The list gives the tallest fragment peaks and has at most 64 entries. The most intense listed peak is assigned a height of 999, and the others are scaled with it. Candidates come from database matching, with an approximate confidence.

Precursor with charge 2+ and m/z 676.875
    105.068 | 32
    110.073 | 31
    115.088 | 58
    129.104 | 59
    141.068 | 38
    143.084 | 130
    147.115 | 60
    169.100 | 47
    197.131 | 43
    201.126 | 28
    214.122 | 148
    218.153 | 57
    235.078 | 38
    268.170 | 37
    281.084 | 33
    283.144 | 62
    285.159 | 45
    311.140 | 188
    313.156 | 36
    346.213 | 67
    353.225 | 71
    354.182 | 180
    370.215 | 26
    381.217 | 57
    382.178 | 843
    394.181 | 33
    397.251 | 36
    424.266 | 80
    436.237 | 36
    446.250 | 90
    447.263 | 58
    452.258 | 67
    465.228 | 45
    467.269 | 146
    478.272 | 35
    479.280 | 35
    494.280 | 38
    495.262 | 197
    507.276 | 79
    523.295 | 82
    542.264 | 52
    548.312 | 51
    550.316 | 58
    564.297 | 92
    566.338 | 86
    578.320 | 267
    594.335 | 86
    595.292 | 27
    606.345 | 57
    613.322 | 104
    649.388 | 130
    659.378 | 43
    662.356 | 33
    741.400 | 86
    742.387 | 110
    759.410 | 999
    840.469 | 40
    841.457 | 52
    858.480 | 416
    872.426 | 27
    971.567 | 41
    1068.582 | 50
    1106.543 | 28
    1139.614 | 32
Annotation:
mz,ion
115.088,a2
129.104,y1-H2O
143.084,b2
147.115,y1
197.131,VP internal
201.126,y2-NH3
214.122,b3
218.153,y2
285.159,b4
311.140,AAAN[-17.0265] internal
313.156,PNT internal
346.213,y4
354.182,a5
381.217,AN[-17.0265]IV internal
382.178,b5
447.263,y5
467.269,a6
495.262,b6
542.264,PNTTGA internal
548.312,y6
566.338,a7
594.335,b7
662.356,y7
741.400,y8-H2O
742.387,y8-NH3
759.410,y8
840.469,y9-H2O
841.457,y9-NH3
858.480,y9
971.567,y10
1068.582,y11
1139.614,y12
Assignment: AAAAN[-17.0265]IVPNTTGAAK
Confidence: 90%
PTMs: ammonia loss on N5; Chemical formula: C58H97N17O20; Explained intensity: 70%; Observed mass: 1351.735 Da

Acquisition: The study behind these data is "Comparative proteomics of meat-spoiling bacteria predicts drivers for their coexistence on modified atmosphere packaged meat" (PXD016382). Digestion enzyme: trypsin. Instrument: Q Exactive HF-X (fragmentation by HCD).